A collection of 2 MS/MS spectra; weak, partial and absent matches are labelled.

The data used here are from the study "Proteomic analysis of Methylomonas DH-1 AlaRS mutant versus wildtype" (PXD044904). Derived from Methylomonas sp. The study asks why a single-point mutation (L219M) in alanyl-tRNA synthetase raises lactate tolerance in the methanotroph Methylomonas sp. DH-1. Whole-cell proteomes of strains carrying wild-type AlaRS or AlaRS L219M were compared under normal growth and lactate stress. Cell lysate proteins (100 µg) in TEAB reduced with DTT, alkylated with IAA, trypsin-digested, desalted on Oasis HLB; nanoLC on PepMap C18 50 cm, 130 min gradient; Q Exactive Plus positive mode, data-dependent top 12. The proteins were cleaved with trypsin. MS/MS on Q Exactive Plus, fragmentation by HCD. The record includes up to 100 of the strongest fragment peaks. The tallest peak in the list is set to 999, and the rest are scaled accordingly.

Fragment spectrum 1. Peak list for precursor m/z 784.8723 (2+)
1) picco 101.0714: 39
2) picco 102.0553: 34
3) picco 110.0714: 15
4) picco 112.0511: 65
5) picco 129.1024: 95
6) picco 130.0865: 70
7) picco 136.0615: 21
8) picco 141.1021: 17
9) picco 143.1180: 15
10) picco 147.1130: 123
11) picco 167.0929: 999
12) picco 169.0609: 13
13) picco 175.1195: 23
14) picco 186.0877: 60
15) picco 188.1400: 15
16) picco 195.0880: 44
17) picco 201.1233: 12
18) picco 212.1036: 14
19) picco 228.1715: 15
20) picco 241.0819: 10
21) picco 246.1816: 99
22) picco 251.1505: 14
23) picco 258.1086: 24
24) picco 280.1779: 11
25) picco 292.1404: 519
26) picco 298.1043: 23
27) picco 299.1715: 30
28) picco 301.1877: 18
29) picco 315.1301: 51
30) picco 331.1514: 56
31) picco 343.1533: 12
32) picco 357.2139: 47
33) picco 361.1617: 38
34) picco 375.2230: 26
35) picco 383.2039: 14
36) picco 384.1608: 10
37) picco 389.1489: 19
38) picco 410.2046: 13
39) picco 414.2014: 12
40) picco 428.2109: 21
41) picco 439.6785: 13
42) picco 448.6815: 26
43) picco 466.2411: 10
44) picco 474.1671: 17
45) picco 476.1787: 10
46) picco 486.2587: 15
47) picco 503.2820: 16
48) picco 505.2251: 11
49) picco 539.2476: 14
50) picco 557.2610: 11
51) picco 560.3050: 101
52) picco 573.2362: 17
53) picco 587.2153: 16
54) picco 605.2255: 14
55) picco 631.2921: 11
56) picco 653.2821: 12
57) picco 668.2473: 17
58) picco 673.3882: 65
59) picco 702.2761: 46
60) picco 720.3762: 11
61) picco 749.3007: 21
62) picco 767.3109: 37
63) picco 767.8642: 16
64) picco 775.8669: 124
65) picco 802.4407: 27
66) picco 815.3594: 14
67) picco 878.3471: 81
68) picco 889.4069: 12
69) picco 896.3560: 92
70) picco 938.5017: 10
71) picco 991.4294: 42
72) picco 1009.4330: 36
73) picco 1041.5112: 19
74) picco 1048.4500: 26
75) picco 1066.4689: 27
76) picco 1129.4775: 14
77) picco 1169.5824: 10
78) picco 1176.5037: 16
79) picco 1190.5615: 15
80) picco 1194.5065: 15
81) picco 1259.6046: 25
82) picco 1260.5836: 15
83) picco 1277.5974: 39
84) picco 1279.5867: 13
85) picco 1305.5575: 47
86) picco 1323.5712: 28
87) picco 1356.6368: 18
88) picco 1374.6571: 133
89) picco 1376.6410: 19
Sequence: H[Carbamidomethyl]PSEC[Carbamidomethyl]VEIGQEVK
Assignment confidence: 0.80
Close rivals: [Carbamidomethyl]-HPSEC[Carbamidomethyl]VEIGQEVK (0.10)
Peak identities under the best match: y1 = 147.1130 | y2 = 246.1816 | y3 = 375.2230 | y4 = 503.2820 | y5 = 560.3050 | y6 = 673.3882 | y7 = 802.4407 | y10 = 1190.5615 | y11 = 1277.5974 | y12 = 1374.6571 | b2 = 292.1404 | b5 = 668.2473 | b6 = 767.3109 | b6 2+ = 384.1608 | b7 = 896.3560 | b7 2+ = 448.6815 | b8 = 1009.4330 | b8 2+ = 505.2251 | b9 = 1066.4689 | b10 = 1194.5065 | b11 = 1323.5712 | y1-H2O = 129.1024 | y1-NH3 = 130.0865 | y2-H2O = 228.1715 | y3-H2O = 357.2139 | y4-NH3 = 486.2587 | y11-H2O = 1259.6046 | y11-NH3 = 1260.5836 | y12-H2O = 1356.6368 | b3-H2O = 361.1617 | b6-H2O = 749.3007 | b7-H2O = 878.3471 | b7-H2O 2+ = 439.6785 | b8-H2O = 991.4294 | b9-H2O = 1048.4500 | b10-H2O = 1176.5037 | b11-H2O = 1305.5575 | b11-H2O 2+ = 653.2821 | a1 = 167.0929 | prec-H2O 2+ = 775.8669 | internal GQ = 186.0877 | internal QE = 258.1086 | internal IGQ = 299.1715 | internal GQE = 315.1301 | internal EC[Carbamidomethyl]V = 389.1489 | internal GQEV = 414.2014 | internal EIGQ = 428.2109 | internal PSEC[Carbamidomethyl] = 474.1671 | internal SEC[Carbamidomethyl]V = 476.1787 | internal PSEC[Carbamidomethyl]V = 573.2362 | internal PSEC[Carbamidomethyl]VE = 702.2761 | immonium Q = 101.0714 | immonium E = 102.0553 | immonium H = 110.0714

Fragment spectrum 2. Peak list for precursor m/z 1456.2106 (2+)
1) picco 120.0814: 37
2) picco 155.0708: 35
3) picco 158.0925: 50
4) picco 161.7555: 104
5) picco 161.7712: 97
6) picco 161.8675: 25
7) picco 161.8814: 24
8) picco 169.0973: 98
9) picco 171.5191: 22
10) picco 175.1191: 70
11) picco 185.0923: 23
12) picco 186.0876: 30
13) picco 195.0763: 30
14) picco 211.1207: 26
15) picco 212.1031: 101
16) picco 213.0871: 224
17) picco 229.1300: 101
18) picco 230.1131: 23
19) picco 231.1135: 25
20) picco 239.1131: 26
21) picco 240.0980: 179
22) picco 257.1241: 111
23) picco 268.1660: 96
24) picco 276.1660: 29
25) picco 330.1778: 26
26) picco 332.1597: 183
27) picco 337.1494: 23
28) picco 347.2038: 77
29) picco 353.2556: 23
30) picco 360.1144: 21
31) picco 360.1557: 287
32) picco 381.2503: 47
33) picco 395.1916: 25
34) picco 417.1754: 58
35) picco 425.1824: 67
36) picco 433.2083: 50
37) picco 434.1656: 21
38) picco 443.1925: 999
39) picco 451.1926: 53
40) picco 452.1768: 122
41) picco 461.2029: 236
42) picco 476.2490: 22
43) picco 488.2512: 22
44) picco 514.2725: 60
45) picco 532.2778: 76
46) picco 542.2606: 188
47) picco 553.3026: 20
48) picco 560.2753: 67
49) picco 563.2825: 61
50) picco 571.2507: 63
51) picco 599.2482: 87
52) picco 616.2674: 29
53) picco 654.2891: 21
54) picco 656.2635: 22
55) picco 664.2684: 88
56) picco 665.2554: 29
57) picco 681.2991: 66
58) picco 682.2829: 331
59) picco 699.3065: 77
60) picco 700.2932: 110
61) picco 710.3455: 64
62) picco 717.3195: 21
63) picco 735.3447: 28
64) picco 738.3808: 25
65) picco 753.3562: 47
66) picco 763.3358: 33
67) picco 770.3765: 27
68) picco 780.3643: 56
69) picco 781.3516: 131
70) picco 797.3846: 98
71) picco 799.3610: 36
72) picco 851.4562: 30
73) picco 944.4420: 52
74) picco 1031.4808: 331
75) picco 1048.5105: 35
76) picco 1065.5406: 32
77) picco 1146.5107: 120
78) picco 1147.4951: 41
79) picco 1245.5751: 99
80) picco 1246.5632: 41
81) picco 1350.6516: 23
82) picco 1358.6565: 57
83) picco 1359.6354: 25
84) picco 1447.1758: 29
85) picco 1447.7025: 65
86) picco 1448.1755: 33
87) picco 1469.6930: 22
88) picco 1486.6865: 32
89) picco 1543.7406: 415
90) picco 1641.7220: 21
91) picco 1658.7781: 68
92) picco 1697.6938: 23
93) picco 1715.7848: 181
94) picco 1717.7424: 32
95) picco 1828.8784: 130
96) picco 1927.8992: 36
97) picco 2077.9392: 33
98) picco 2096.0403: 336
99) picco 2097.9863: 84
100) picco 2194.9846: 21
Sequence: [Carbamidomethyl]-QAPDFTVPAVLGDGQIVDSFSFSEATR
Assignment confidence: 0.55
Close rivals: none close
Peak identities: y1 = 175.1191 | y2 = 276.1660 | y3 = 347.2038 | y4 = 476.2490 | y5 = 563.2825 | y6 = 710.3455 | y7 = 797.3846 | y8 = 944.4420 | y9 = 1031.4808 | y10 = 1146.5107 | y11 = 1245.5751 | y12 = 1358.6565 | y14 = 1543.7406 | y15 = 1658.7781 | y16 = 1715.7848 | y17 = 1828.8784 | y20 = 2096.0403 | y20 2+ = 1048.5105 | b1 = 186.0876 | b2 = 257.1241 | b5 = 616.2674 | b6 = 717.3195 | y3-NH3 = 330.1778 | y7-NH3 = 780.3643 | y13-NH3 = 1469.6930 | y13-NH3 2+ = 735.3447 | y15-NH3 = 1641.7220 | b2-H2O = 239.1131 | b2-NH3 = 240.0980 | b3-NH3 = 337.1494 | b4-H2O = 451.1926 | b4-NH3 = 452.1768 | b5-NH3 = 599.2482 | b6-H2O = 699.3065 | b6-NH3 = 700.2932 | b7-NH3 = 799.3610 | b10-H2O = 1065.5406 | b13-H2O = 1350.6516 | b20-NH3 = 2097.9863 | a1 = 158.0925 | a2 = 229.1300 | prec-NH3 2+ = 1447.7025 | internal AP = 169.0973 | internal PD-CO = 185.0923 | internal PD = 213.0871 | internal VPA = 268.1660 | internal PDF = 360.1557 | internal PAVL = 381.2503 | internal PDFT = 461.2029 | internal PAVLGD = 553.3026 | internal PDFTV = 560.2753 | immonium F = 120.0814